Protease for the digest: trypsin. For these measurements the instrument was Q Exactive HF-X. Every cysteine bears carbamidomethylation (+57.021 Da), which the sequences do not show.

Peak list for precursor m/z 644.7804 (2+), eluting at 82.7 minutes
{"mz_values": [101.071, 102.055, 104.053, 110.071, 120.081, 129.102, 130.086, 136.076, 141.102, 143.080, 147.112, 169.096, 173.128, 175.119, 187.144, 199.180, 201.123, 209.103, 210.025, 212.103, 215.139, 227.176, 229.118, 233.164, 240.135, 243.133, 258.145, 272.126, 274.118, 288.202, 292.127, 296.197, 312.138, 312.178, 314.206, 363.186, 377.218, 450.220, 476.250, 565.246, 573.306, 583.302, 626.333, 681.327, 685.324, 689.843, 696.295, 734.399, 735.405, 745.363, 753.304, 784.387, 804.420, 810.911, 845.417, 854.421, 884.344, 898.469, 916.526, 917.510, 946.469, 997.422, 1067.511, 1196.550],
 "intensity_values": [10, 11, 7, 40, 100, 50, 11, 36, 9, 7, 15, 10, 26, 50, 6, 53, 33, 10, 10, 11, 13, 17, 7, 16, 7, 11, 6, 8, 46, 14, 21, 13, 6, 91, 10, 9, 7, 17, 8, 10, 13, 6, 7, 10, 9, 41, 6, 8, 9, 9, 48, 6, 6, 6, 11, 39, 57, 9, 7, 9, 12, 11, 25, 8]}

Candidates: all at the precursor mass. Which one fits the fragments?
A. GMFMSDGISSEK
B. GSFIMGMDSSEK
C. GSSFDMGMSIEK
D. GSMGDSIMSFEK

B, sequence GSFIMGMDSSEK. Matched b and y ion counts: 3 for A, 8 for B, 1 for C and 1 for D.

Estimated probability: 99%
Interpreted peaks:
  102.055 E immonium
  104.053 M immonium
  120.081 F immonium
  129.102 y1-H2O
  130.086 y1-NH3
  147.112 y1
  258.145 y2-H2O
  274.118 b3-H2O
  292.127 b3
  363.186 y3
  450.220 y4
  565.246 y5
  753.304 y7
  884.344 y8
  997.422 y9